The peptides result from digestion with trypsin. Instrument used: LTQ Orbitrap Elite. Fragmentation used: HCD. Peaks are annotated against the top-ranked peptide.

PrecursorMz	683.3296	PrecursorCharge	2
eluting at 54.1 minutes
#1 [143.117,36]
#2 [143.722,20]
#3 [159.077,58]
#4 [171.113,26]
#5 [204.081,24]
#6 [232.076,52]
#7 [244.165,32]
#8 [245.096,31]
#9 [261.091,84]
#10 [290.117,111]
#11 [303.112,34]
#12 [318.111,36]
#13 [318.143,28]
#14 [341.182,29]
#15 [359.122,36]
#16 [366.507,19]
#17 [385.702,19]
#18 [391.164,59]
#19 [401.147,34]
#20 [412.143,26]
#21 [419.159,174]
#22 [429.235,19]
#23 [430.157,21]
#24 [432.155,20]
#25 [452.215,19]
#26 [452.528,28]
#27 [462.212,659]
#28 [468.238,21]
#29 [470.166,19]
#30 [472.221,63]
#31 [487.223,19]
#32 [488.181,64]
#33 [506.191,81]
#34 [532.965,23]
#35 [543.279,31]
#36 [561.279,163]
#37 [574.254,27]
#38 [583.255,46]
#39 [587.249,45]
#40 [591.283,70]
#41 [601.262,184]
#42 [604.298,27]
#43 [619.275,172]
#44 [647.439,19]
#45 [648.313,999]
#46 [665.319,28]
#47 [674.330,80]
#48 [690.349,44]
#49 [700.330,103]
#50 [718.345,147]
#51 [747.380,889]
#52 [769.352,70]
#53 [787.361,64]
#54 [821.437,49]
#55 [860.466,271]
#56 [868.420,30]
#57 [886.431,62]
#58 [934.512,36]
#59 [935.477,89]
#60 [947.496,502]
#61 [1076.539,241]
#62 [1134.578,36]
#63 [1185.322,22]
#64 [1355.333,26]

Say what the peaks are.
462.21 [y4], 561.28 [y5], 648.31 [y6], 747.38 [y7], 860.47 [y8], 947.50 [y9], 1076.54 [y10], 604.30 [y11++], 159.08 [b2], 290.12 [b3], 419.16 [b4], 506.19 [b5], 619.28 [b6], 718.35 [b7], 401.15 [b4-H2O], 488.18 [b5-H2O], 601.26 [b6-H2O], 700.33 [b7-H2O], 787.36 [b8-H2O], 886.43 [b9-H2O], 391.16 [a4], 591.28 [a6], 690.35 [a7], 674.33 [p-H2O++], 261.09 [ME internal], 318.11 [GME internal], 429.24 [ESLV internal]

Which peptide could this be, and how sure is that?
TGMESLVSVPCSR
Probability correct: 0.99

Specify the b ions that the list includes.
b2, b3, b4, b5, b6 and b7.

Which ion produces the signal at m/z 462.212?
The peak at m/z 462.212 comes from y4, that is, the last 4 residues (PCSR), charge 1+.

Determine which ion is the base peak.
At m/z 648.313: y6, corresponding to the last 6 residues (SVPCSR), charge 1+.

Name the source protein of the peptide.
Pre-mRNA-splicing factor ATP-dependent RNA helicase-like protein cdc28 (cdc28, Q10752), residues 723 to 735.